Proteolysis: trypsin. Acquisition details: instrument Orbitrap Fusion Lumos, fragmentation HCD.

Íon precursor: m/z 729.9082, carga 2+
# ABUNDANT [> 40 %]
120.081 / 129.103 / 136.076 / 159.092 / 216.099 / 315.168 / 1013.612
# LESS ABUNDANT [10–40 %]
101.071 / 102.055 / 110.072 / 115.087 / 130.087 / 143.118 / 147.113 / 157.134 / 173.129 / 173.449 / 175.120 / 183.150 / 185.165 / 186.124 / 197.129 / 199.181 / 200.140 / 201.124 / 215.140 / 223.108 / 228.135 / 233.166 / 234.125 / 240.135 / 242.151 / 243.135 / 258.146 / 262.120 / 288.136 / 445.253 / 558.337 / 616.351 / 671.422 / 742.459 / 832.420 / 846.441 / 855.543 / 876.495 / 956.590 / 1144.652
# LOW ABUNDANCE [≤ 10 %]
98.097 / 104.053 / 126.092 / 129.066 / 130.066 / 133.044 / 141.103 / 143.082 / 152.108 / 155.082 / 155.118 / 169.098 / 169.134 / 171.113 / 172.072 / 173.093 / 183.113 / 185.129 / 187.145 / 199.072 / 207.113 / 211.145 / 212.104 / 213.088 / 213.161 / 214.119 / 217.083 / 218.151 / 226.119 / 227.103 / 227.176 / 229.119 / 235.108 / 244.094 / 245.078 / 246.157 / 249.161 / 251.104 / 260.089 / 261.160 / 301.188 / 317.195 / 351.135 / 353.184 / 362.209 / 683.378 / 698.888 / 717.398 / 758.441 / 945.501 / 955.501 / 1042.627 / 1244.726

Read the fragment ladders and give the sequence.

The precursor m/z of 729.9082 at charge 2+ translates to a neutral mass of 1457.802 Da.

For the y series, read from the C-terminus and start from water plus a proton (19.018):
y1 175.120: +156.102 = R
y2 246.157: +71.037 = A
y3 317.195: +71.038 = A
y4 445.253: +128.058 = Q
y5 558.337: +113.084 = L/I
y6 671.422: +113.085 = L/I
y7 742.459: +71.037 = A
y8 855.543: +113.084 = L/I
y9 956.590: +101.047 = T
y10 1013.612: +57.022 = G
y11 1144.652: +131.040 = M
Gap between the last y ion and the whole peptide (MH+): 314.16 = a gap that fits K + W, or Q + W (order open)

b ladder, starting at 1.007 for a proton, read from the N-terminus:
b2 216.099: +215.092 = a gap that fits N + T, or Q + S (order open)
b3 315.168: +99.069 = V

These singly charged ions give only part of the sequence: [gap 215.092]VMGTLALLQAAR. Mass does not tell L from I, so L stands for either.

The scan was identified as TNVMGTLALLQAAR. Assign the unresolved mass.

215.092 = TN (calculated 215.091)
Peptide mass: 1457.802 Da (calculated).

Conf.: very strong
Fragment matches: imm. Q at 101.071; imm. M at 104.053; y1 at 175.120; b2-NH3 at 199.072; b2 at 216.099; y2 at 246.157; b3 at 315.168; y3 at 317.195; y4 at 445.253; y5 at 558.337; y6 at 671.422; y7 at 742.459; y8 at 855.543; y9 at 956.590; y10 at 1013.612; y11 at 1144.652